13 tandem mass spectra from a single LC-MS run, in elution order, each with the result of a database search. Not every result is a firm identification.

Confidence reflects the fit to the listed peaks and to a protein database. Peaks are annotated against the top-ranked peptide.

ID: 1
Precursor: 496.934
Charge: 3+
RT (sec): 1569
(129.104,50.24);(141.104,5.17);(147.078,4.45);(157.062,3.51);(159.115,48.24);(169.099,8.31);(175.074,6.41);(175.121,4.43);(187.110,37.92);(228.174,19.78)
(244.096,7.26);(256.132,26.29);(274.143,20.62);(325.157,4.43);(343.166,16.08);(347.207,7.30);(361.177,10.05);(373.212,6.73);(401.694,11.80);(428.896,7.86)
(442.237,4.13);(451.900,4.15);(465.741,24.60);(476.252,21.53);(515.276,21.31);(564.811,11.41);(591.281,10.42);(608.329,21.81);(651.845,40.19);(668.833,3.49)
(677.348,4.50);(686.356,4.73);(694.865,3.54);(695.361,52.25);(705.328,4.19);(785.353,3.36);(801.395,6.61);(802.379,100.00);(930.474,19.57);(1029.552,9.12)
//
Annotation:
147.08,internal SS-CO
157.06,internal SS-H2O
159.12,a2
169.10,b2-H2O
175.07,internal SS
175.12,y1
187.11,b2
228.17,internal VK
256.13,b3-H2O
274.14,b3
343.17,b4-H2O
347.21,y3
361.18,b4
373.21,internal SSVV
401.69,y7²⁺
442.24,b5-H2O
465.74,y8²⁺
476.25,y4
515.28,y9²⁺
564.81,y10²⁺
591.28,y5
608.33,y11²⁺
651.85,y12²⁺
686.36,y13-H2O²⁺
695.36,y13²⁺
705.33,y6
785.35,y7-NH3
802.38,y7
930.47,y8
1029.55,y9
First choice: VSSSVVKPNN(+0.98)EATR (98%)
PTMs: deamidation on N10; Elemental formula: C61H105N19O24; Calculated monoisotopic mass: 1487.7580 Da; Share of listed intensity explained: 86%; Bond coverage: 12 of 13; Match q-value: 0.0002; Residues the ladder does not order: A12-T13

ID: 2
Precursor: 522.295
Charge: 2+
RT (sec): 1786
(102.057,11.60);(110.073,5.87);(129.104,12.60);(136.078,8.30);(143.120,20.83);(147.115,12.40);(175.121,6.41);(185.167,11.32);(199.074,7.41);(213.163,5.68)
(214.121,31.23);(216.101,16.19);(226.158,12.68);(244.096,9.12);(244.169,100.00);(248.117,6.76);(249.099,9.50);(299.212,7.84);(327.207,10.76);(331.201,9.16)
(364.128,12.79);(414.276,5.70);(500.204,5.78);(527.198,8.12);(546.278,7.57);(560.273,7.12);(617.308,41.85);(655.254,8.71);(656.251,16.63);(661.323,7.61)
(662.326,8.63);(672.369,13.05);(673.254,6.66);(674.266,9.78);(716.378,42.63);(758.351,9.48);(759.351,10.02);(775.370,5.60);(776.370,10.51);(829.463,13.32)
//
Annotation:
102.06,Imm-E
175.12,y1
214.12,b3
299.21,a4
327.21,b4
617.31,y5
716.38,y6
829.46,y7
First choice: GGVIVAQNER via the M+1 peak (85%)
PTMs: none; Elemental formula: C43H75N15O15; Calculated monoisotopic mass: 1041.5567 Da; Share of listed intensity explained: 29%; Bond coverage: 4 of 9; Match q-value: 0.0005; Residues the ladder does not order: G1-V3, A6-E9

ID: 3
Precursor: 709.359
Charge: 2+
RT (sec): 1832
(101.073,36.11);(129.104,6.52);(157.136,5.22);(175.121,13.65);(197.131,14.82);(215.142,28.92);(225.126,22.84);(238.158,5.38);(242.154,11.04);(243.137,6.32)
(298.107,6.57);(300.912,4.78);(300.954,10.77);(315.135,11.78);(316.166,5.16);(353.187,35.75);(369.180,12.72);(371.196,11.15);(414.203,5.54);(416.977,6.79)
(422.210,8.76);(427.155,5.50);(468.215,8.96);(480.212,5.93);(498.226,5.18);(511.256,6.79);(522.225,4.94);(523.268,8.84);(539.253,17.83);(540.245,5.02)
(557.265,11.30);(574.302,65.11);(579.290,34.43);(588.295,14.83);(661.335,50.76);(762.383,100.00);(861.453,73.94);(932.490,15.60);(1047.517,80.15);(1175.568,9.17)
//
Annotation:
101.07,Imm-Q
175.12,y1
215.14,a2
225.13,b2-H2O
242.15,internal LQ
243.14,b2
315.14,internal QN(+0.98)A
353.19,b3-H2O
371.20,b3
414.20,internal QN(+0.98)AV
468.22,b4-H2O
539.25,b5-H2O
557.27,b5
574.30,y6
579.29,y12-H2O²⁺
588.30,y12²⁺
661.34,y7
762.38,y8
861.45,y9
932.49,y10
1047.52,y11
1175.57,y12
First choice: ELQN(+0.98)AVTSPGGSTR (99%)
PTMs: deamidation on N4; Elemental formula: C57H96N18O24; Calculated monoisotopic mass: 1416.6845 Da; Share of listed intensity explained: 84%; Bond coverage: 8 of 13; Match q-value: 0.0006; Residues the ladder does not order: E1-L2, P9-T13

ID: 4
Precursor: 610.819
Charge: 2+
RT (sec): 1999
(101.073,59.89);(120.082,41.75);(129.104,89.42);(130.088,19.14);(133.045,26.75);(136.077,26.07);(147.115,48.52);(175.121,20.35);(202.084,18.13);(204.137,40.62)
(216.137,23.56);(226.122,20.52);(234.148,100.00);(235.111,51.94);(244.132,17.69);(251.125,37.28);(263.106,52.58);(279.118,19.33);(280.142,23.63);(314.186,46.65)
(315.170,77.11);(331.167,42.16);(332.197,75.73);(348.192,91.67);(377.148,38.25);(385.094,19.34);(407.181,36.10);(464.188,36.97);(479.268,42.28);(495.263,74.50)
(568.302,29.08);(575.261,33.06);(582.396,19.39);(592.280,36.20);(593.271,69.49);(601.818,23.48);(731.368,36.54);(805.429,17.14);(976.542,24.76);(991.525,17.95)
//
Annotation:
101.07,a1
120.08,Imm-F
136.08,Imm-Y
175.12,y1
568.30,y5
601.82,prec-H2O²⁺
731.37,y6
991.53,y8
First choice: QTFLYAHANR (50%)

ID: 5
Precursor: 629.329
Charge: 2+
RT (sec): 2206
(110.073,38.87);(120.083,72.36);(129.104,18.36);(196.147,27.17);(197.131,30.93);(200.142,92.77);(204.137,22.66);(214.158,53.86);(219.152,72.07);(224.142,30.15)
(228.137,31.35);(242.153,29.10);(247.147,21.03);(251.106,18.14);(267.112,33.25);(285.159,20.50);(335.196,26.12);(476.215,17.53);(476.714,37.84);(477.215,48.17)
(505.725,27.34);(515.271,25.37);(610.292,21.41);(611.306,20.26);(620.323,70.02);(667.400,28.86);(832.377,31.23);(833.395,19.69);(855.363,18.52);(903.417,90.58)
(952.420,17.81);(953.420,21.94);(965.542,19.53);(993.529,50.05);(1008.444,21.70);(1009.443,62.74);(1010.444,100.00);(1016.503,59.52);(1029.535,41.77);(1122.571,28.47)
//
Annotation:
129.10,y1-H2O
214.16,a2
224.14,b2-H2O
242.15,b2
335.20,y3
620.32,prec-H2O²⁺
832.38,y8
903.42,y9
1016.50,y10
First choice: QLIAN(-17.03)GDEVTSK (35%)

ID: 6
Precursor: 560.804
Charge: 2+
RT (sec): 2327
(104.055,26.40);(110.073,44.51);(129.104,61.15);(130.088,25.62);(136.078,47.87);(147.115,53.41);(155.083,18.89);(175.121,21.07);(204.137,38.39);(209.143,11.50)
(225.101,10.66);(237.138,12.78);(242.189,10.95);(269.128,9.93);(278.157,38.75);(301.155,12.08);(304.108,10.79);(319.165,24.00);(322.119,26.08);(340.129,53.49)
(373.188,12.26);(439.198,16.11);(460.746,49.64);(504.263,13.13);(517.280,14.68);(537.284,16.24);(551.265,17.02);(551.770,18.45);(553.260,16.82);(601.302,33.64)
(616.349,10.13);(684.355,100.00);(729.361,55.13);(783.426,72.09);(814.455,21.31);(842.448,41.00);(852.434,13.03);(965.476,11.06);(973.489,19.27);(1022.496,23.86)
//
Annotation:
104.06,Imm-M
129.10,y1-H2O
130.09,y1-NH3
147.12,y1
278.16,y2
301.16,b5²⁺
373.19,b3
601.30,b5
729.36,b6
814.46,a7
842.45,b7
973.49,b8
First choice: RTDLDQIMK via the M+1 peak (99%)
PTMs: none; Elemental formula: C46H82N14O16S; Calculated monoisotopic mass: 1118.5754 Da; Share of listed intensity explained: 35%; Bond coverage: 5 of 8; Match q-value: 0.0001; Residues the ladder does not order: R1-D3, L4-D5

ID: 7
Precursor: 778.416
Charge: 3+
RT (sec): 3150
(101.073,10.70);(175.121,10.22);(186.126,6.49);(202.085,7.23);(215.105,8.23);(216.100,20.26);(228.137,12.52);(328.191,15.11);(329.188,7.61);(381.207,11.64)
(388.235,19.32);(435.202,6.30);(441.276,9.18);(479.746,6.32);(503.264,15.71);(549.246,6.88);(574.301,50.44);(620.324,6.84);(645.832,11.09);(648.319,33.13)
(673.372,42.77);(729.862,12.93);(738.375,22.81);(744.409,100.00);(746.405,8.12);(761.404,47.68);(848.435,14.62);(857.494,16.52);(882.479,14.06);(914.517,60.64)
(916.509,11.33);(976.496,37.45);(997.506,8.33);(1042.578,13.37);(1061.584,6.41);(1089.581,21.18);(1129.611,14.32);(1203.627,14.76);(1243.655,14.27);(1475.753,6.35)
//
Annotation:
101.07,Imm-Q
175.12,y1
202.09,internal NS
216.10,internal SQ
228.14,internal LN
329.19,internal LSQ
381.21,b6²⁺
388.24,y3
435.20,b3
479.75,b8-H2O²⁺
503.26,y4
549.25,b4
574.30,y5
620.32,a5
645.83,b11²⁺
648.32,b5
673.37,y6
729.86,b13-NH3²⁺
738.38,b13²⁺
744.41,y7
761.40,b6
848.44,b7
857.49,y8
914.52,y9
976.50,b8
1042.58,y10
1061.58,a9
1089.58,b9
1129.61,y11
1203.63,b10
1243.66,y12
1475.75,b13
First choice: RYDNVLSQLNSQGIAVADNVR via the M+1 peak (99%)
PTMs: none; Elemental formula: C98H162N32O34; Calculated monoisotopic mass: 2331.1931 Da; Share of listed intensity explained: 89%; Bond coverage: 17 of 20; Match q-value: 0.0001; Residues the ladder does not order: R1-D3, N19-V20

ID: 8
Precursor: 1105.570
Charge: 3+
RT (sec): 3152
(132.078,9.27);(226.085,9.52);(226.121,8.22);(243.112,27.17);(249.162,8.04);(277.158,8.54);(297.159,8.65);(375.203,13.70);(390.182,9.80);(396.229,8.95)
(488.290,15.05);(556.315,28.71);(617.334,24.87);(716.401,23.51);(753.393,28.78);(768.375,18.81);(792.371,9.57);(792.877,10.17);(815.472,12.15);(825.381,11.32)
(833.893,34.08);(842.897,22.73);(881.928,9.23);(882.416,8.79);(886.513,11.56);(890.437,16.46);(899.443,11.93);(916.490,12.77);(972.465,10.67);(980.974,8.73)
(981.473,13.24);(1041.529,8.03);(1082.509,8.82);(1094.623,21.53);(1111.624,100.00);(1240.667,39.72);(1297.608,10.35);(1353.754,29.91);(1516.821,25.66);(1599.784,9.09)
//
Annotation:
226.09,b2-NH3
226.12,internal PQ
243.11,b2
249.16,internal LY-CO
277.16,internal LY
297.16,internal PQA
375.20,y3
390.18,b3
396.23,internal PQAV
488.29,y4
556.32,y10²⁺
617.33,y5
716.40,y6
792.37,b15²⁺
792.88,b15²⁺ isotope
815.47,y7
833.89,b16-H2O²⁺
842.90,b16²⁺
886.51,y8
890.44,b17-H2O²⁺
899.44,b17²⁺
972.47,b18-NH3²⁺
980.97,b18²⁺
981.47,b18²⁺ isotope
1082.51,b10
1111.62,y10
1240.67,y11
1297.61,b12
1353.75,y12
1516.82,y13
First choice: NQFGGVVHDQSQTGQTLYIEPQAVVELNNK via the M+1 peak (99%)
PTMs: none; Elemental formula: C144H225N41O49; Calculated monoisotopic mass: 3312.6375 Da; Share of listed intensity explained: 81%; Bond coverage: 16 of 29; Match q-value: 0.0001; Residues the ladder does not order: N1-Q2, G4-Q10, S11-Q12, T13-Q15, P21-Q22, N28-K30

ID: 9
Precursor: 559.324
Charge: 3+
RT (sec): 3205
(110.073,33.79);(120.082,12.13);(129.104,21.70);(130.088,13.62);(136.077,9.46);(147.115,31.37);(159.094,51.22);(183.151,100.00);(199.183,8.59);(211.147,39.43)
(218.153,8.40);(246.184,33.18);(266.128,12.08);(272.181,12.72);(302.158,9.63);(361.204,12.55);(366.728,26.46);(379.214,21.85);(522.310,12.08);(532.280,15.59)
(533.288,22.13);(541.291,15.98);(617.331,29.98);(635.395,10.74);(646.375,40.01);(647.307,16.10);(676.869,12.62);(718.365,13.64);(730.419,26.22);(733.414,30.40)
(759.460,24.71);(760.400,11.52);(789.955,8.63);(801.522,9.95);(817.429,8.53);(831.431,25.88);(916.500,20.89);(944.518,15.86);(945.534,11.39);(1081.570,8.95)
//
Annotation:
110.07,Imm-H
129.10,y1-H2O
130.09,y1-NH3
147.12,y1
159.09,Imm-W
183.15,internal IP-CO
211.15,internal IP
218.15,y2
266.13,b2
361.20,b3-H2O
379.21,b3
533.29,b5
617.33,y6
646.38,b6
730.42,y7
759.46,b7
916.50,y8
945.53,b8
First choice: HQIPGLIWINGEVAK via the M+1 peak (99%)
PTMs: none; Elemental formula: C78H123N21O20; Calculated monoisotopic mass: 1673.9253 Da; Share of listed intensity explained: 61%; Bond coverage: 9 of 14; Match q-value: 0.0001; Residues the ladder does not order: H1-Q2, P4-G5, N10-V13

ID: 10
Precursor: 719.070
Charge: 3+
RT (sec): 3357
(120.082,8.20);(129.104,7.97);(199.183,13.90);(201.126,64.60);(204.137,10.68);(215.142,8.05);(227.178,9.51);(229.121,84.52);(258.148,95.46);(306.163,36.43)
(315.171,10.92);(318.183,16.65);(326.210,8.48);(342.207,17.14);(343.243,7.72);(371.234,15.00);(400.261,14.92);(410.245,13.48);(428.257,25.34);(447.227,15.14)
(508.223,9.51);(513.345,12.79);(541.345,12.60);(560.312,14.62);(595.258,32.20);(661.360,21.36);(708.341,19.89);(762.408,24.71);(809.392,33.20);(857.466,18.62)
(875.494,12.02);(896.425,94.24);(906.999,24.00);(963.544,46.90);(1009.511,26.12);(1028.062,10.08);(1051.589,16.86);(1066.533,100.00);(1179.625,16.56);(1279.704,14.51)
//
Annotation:
129.10,y1-H2O
201.13,a2
204.14,y2
229.12,b2
318.18,y3
342.21,b3
447.23,y4
560.31,y5
661.36,y6
762.41,y7
857.47,y15²⁺
875.49,y8
907.00,y16²⁺
963.54,y17²⁺
1028.06,y18²⁺
1051.59,b9
1279.70,b11
First choice: VEIVLRPEDLDLTTIENGK via the M+1 peak (99%)
PTMs: none; Elemental formula: C94H160N24O33; Calculated monoisotopic mass: 2153.1580 Da; Share of listed intensity explained: 40%; Bond coverage: 12 of 18; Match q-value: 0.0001; Residues the ladder does not order: L5-D9, L10-D11, G18-K19

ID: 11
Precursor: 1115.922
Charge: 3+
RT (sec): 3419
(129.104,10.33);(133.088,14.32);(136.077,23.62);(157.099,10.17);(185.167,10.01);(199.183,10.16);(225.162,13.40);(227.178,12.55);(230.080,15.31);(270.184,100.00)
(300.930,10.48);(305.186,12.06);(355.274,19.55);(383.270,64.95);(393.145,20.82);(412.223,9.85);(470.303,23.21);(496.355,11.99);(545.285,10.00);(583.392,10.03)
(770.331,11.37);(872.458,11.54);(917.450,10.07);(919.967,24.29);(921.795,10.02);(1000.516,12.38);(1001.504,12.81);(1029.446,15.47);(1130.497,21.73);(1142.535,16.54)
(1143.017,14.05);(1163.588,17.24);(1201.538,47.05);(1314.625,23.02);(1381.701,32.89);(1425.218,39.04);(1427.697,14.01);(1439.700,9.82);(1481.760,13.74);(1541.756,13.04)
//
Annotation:
129.10,a2
136.08,Imm-Y
157.10,b2
199.18,internal LL-CO
227.18,internal LL
230.08,internal ND
270.18,b3
305.19,y3
355.27,a4
383.27,b4
496.36,b5
583.39,b6
872.46,y8
1000.52,y9
1163.59,y10
1381.70,y24²⁺
1425.22,y25²⁺
1481.76,y26²⁺
First choice: GVLLISPQGLQAENDKYQNIYQTGYFVGTK via the M+1 peak (90%)
PTMs: none; Elemental formula: C152H234N38O47; Calculated monoisotopic mass: 3343.7089 Da; Share of listed intensity explained: 55%; Bond coverage: 9 of 29; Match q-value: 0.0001; Residues the ladder does not order: G1-V2, P7-I20, T23-V27, G28-K30

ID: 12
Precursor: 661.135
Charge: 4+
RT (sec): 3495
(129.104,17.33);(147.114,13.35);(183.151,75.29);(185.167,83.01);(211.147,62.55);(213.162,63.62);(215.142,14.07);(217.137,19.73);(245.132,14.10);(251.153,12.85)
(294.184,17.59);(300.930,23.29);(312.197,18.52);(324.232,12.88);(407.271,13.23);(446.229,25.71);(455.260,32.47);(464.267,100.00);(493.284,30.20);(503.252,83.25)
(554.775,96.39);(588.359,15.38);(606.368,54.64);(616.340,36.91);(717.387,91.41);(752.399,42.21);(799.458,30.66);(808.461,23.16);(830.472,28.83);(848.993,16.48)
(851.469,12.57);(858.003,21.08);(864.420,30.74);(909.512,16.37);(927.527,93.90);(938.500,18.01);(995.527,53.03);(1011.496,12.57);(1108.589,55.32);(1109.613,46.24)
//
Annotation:
129.10,y1-H2O
147.11,y1
183.15,internal LP-CO
211.15,internal LP
215.14,a2
251.15,internal LH
294.18,internal PLT-H2O
312.20,internal PLT
324.23,internal PII
446.23,y4
455.26,y9-H2O²⁺
464.27,y9²⁺
493.28,b4
503.25,y5
588.36,b5-H2O
606.37,b5
616.34,y6
717.39,y7
799.46,b15-H2O²⁺
808.46,b15²⁺
830.47,y8
848.99,b16-H2O²⁺
858.00,b16²⁺
909.51,y9-H2O
927.53,y9
First choice: ELLHLPSTN(+0.98)GKPIITVPLTLGPSDK (75%)

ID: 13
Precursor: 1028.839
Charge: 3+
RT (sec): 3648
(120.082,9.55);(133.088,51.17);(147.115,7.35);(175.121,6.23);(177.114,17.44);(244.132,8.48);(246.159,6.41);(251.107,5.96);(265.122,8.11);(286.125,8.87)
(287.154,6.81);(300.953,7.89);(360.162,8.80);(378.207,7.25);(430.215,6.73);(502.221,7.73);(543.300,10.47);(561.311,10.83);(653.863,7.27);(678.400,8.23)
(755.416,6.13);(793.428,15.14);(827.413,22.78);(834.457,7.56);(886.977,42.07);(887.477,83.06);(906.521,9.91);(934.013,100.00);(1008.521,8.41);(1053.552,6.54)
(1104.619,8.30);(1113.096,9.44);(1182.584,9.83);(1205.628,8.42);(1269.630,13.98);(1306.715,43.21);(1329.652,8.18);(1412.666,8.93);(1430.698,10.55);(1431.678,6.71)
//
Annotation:
120.08,Imm-F
175.12,y1
246.16,y2
678.40,y6
793.43,y7
827.41,y15²⁺
906.52,y8
1053.55,y9
1182.58,y10
1205.63,y11-CH4SO
1269.63,y11
1329.65,b12
1412.67,b13-H2O
1430.70,b13
First choice: ITMNDIATHNAFTPGMVSEM(+15.99)IDAFTIAR via the M+1 peak (85%)
PTMs: oxidation on M20; Elemental formula: C133H211N35O43S3; Calculated monoisotopic mass: 3082.4562 Da; Share of listed intensity explained: 23%; Bond coverage: 10 of 27; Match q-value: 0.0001; Residues the ladder does not order: I1-F12, P14-V17, A23-I26

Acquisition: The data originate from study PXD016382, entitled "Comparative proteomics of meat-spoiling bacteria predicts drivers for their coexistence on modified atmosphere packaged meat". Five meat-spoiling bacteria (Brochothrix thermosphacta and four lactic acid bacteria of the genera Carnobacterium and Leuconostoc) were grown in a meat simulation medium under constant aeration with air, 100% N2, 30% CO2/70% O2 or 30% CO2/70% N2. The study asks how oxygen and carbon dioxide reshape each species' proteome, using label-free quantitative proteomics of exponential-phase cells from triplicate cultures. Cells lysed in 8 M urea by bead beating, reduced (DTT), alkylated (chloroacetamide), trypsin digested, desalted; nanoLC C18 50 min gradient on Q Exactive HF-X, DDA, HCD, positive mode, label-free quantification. Sample conditions: material: bacterial cells; medium: meat simulation medium; time: exponential growth phase. Digest: trypsin. The measurements used Q Exactive HF-X as the mass spectrometer and HCD for fragmentation.